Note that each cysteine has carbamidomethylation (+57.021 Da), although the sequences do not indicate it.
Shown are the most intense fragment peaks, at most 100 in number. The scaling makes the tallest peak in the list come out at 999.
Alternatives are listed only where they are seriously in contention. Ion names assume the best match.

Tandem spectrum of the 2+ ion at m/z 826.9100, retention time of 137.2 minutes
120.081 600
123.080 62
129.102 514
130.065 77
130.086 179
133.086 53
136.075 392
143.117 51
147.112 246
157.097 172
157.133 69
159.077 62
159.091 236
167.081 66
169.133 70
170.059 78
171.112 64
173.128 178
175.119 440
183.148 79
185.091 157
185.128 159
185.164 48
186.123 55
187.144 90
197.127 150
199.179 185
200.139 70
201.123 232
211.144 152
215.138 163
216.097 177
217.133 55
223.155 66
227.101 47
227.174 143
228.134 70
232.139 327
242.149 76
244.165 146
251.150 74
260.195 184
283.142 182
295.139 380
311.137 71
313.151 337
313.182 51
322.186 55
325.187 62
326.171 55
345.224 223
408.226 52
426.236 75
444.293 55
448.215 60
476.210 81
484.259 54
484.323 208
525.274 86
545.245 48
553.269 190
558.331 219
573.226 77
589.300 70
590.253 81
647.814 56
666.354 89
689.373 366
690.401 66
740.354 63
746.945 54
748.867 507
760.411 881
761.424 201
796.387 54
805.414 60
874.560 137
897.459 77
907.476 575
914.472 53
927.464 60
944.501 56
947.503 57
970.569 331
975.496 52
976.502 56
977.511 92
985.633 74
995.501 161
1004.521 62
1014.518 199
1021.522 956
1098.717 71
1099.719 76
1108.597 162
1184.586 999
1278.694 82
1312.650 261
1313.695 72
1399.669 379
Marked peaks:
120.081	immonium F
129.102	a1
136.075	immonium Y
143.117	internal LG-CO
157.097	b1
167.081	internal PS-H2O
171.112	internal LG
175.119	y1
185.091	internal PS
216.097	internal SQ
232.139	y2
295.139	internal PSQ-H2O
313.151	internal PSQ
313.182	a3
345.224	y3
444.293	y4
476.210	internal PSQY
558.331	y5
590.253	internal PSQYN
689.373	y6
740.354	y13-NH3 2+
748.867	y13 2+
760.411	y7
907.476	y8
1021.522	y9
1184.586	y10
1312.650	y11
1399.669	y12
Proposed peptide: (carb)-LPSQYNFAMNVLGR
Confidence: 99%
Other possibilities: none in contention
Elemental formula: C73H113N21O21S | Monoisotopic mass: 1651.8141 Da | Precursor error: -5.2 ppm | Bonds covered: 13 of 13 | Protein match: Nuclear pore membrane glycoprotein 210 (NUP210, Q8TEM1) | Taxon: Homo sapiens | Residues whose order the peaks leave open: none

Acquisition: This sample is of Homo sapiens origin. Conditions of this sample: run type: fraction series; strain: HEK293; material: cells; dose: 1 mg peptide; fraction: 04. Digestion was done with trypsin. Tandem mass spectra were obtained by HCD.